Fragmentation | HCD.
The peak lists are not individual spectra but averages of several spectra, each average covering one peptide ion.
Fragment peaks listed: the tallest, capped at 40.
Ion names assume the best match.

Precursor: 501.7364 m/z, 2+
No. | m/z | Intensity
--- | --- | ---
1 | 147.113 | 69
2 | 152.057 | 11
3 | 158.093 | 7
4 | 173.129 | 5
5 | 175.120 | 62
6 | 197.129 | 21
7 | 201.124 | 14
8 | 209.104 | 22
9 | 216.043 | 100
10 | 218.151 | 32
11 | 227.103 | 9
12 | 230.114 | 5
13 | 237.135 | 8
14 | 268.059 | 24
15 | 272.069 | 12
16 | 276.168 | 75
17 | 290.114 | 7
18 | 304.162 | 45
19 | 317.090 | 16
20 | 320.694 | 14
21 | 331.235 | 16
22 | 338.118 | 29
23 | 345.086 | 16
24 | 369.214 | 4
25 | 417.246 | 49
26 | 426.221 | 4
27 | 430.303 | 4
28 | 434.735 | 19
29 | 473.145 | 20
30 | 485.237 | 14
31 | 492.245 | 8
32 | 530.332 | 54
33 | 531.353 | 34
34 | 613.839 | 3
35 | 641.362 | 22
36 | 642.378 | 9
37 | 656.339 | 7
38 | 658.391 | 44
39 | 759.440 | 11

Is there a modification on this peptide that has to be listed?
Modified: yes (phosphorylation on Y1).

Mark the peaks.
y(1)-NH3: 158.093
y(1): 175.120
a(1): 216.043
internal TQ: 230.114
y(2): 304.162
a(2): 317.090
y(5)-H2O++: 320.694
b(2): 345.086
y(3): 417.246
b(3): 473.145
y(4): 530.332
y(5)-NH3: 641.362
y(5): 658.391
y(6): 759.440

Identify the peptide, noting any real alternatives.
Y(+79.97)TQLIER (0.90) or YT(+79.97)QLIER (0.05)
Too few site-determining ions to place the modification firmly.

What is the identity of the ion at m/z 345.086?
That's b(2) at m/z 345.086, in other words the first 2 residues (YT), charge 1+.

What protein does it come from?
Small ribosomal subunit protein uS15 (rpsO, P0ADZ4), residues 78 to 84.